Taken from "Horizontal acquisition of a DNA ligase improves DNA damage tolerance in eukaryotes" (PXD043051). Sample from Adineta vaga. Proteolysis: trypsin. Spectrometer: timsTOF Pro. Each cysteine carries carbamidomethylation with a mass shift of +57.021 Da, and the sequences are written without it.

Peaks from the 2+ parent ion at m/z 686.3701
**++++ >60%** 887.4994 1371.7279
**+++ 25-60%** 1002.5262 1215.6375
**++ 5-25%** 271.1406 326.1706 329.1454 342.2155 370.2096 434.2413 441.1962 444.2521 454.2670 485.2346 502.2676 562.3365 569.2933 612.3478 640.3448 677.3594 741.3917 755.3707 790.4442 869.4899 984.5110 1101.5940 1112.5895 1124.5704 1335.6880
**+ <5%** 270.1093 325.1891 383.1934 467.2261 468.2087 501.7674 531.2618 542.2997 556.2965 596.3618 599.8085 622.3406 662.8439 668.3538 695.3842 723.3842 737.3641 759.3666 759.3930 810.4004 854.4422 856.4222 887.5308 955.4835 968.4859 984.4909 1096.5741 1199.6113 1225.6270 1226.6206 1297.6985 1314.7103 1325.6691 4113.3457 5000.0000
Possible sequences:
- GVNVDPLDKWTK	0.99
Elemental formula: C62H98N16O19
Monoisotopic mass: 1370.7194 Da
Mass error: +4.5 ppm
Matched intensity: 81%
Backbone bonds with an ion: 11 of 11
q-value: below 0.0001
Labelled peaks: y3 at 434.2413, y4 at 562.3365, y5 at 677.3594, y6 at 790.4442, y7 at 887.4994, y7^2 at 444.2521, y8 at 1002.5262, y8^2 at 501.7674, y9 at 1101.5940, y10 at 1215.6375, y11 at 1314.7103, b3 at 271.1406, b4 at 370.2096, b5 at 485.2346, b8 at 810.4004, b10 at 1124.5704, b11 at 1225.6270, y7-H2O at 869.4899, y8-H2O at 984.5110, y9-H2O^2 at 542.2997, y10-NH3^2 at 599.8085, b5-H2O at 467.2261, b5-NH3 at 468.2087, a4 at 342.2155, a10 at 1096.5741, p at 1371.7279, internal-DPL at 326.1706, internal-NVD at 329.1454, internal-DPLD at 441.1962, internal-PLDK at 454.2670, internal-PLDKW at 640.3448, internal-PLDKWT at 741.3917, y8^2 isotope at 502.2676